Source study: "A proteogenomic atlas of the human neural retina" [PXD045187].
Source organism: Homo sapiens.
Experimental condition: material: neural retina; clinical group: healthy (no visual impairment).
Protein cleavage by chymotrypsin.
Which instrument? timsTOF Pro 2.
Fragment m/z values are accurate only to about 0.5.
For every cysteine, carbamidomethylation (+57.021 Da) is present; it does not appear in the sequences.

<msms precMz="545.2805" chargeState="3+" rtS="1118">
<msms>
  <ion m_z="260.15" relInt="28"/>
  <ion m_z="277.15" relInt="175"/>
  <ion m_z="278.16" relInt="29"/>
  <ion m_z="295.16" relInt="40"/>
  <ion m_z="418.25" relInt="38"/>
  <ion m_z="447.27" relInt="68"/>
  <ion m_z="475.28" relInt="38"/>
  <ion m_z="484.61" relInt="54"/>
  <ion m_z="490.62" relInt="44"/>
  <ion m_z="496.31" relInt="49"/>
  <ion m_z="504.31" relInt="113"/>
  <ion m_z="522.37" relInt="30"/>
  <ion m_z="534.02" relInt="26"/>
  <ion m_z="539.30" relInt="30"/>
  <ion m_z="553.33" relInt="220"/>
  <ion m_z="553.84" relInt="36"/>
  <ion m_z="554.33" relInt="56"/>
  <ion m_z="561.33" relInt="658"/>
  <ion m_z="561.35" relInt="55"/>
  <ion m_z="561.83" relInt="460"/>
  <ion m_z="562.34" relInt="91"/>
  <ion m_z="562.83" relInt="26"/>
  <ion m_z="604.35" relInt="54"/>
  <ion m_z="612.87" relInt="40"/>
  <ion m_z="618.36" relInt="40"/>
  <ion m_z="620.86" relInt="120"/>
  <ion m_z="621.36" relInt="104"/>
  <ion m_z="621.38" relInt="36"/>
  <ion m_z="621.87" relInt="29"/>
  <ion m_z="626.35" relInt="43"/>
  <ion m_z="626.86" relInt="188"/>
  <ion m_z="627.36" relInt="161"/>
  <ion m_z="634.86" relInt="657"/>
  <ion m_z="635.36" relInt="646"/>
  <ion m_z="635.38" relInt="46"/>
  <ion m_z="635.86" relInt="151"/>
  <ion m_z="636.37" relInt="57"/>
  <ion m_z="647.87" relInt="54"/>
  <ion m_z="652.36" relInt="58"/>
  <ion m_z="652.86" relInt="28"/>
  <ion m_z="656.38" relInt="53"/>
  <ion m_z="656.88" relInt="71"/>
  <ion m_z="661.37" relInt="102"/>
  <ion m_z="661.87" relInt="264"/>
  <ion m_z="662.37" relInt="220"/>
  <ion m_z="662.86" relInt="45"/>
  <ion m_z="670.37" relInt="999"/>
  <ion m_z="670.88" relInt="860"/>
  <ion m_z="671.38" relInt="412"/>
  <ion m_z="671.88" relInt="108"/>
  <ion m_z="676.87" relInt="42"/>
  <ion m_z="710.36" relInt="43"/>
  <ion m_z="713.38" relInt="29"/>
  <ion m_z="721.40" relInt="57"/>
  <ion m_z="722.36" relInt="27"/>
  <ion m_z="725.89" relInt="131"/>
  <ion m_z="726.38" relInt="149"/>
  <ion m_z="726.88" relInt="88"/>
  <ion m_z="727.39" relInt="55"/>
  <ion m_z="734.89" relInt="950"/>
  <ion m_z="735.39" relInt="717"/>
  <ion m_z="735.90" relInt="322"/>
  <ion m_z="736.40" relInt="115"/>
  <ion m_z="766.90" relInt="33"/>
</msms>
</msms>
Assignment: KKKHPDSSVNFAEF (0.99)
Molecular formula: C74H112N20O22; Matched intensity: 39%; Neutral mass: 1632.820 Da; Specificity: one end was not made by the enzyme
Labelled peaks: 295.16 [y2]; 627.36 [y5]; 726.38 [y6]; 522.37 [b4]; 561.33 [b10²⁺]; 634.86 [b11²⁺]; 670.37 [b12²⁺]; 734.89 [b13²⁺]; 277.15 [y2-H2O]; 661.37 [b12-H2O²⁺]; 725.89 [b13-H2O²⁺]; 504.31 [b9²⁺ or b4-H2O]